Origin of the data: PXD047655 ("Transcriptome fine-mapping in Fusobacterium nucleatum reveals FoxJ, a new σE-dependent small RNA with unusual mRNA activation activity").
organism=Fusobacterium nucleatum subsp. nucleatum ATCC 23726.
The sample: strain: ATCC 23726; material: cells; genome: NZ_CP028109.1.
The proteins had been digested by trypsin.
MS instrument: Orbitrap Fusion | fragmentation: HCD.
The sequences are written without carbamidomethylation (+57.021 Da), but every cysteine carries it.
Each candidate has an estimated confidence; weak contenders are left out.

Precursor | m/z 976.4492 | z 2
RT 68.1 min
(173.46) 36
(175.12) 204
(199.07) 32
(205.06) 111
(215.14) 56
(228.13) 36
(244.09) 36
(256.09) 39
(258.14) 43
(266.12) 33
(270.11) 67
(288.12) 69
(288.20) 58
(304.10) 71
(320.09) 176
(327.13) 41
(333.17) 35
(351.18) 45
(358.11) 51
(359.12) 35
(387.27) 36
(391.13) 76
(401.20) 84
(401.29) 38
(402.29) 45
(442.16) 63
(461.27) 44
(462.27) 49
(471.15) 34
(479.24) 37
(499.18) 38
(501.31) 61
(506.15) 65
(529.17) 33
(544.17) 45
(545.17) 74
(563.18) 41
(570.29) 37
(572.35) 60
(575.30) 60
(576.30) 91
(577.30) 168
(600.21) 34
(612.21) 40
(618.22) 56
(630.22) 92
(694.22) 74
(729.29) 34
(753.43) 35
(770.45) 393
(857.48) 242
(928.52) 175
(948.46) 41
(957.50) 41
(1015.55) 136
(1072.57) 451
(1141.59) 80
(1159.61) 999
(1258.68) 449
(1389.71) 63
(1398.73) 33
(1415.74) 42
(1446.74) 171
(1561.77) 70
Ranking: {"M(ox)GDADGMVSGSASPTANVLR": 0.99}
Calculated mass: 1950.8775 Da; Mass error: +3.2 ppm; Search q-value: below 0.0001; Protein: Phosphate acetyltransferase (pta, D5RD20); Neutral mass: 1950.884 Da
Ions assigned:
175.12 → y1
288.20 → y2
387.27 → y3
501.31 → y4
572.35 → y5
770.45 → y7
857.48 → y8
928.52 → y9
1015.55 → y10
1072.57 → y11
1159.61 → y12
1258.68 → y13
1389.71 → y14
1446.74 → y15
1561.77 → y16
205.06 → b2
320.09 → b3
391.13 → b4
506.15 → b5
563.18 → b6
694.22 → b7
753.43 → y7-NH3
1141.59 → y12-H2O
256.09 → b3-CH4SO
327.13 → b4-CH4SO
442.16 → b5-CH4SO
499.18 → b6-CH4SO
545.17 → b6-H2O
630.22 → b7-CH4SO
729.29 → b8-CH4SO
244.09 → GDA internal
304.10 → DGM internal
359.12 → GDAD internal